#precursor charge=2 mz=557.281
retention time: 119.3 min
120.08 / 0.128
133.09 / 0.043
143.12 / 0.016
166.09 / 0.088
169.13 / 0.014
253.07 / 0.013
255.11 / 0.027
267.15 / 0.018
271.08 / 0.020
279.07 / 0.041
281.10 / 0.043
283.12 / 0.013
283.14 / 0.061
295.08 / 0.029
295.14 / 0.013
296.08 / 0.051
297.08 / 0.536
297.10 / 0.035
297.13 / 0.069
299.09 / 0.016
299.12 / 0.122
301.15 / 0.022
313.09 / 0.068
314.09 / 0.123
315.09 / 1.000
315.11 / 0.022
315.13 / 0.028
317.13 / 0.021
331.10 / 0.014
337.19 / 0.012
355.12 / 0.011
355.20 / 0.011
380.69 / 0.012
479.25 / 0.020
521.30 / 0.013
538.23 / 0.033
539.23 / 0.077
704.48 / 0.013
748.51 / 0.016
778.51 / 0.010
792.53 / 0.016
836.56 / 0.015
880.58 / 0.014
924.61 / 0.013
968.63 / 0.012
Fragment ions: 120.08 = immonium F; 166.09 = y1; 267.15 = a2; 295.14 = b2
First choice: FFEGPVTGIF (confidence 25%)

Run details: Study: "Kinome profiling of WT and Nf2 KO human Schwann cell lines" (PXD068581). Sample from Homo sapiens. Conditions of this sample: strain: hTERT ipn02.3 2lambda Schwann cell line; material: cultured Schwann cells; genotype: NF2 knockout; clone: NF2 knockout clone 3; medium: DMEM with 10% fetal bovine serum; extract: multiplexed kinase inhibitor bead (MIB) enrichment. Digestion protease: trypsin. Acquisition details: instrument Q Exactive HF, fragmentation HCD.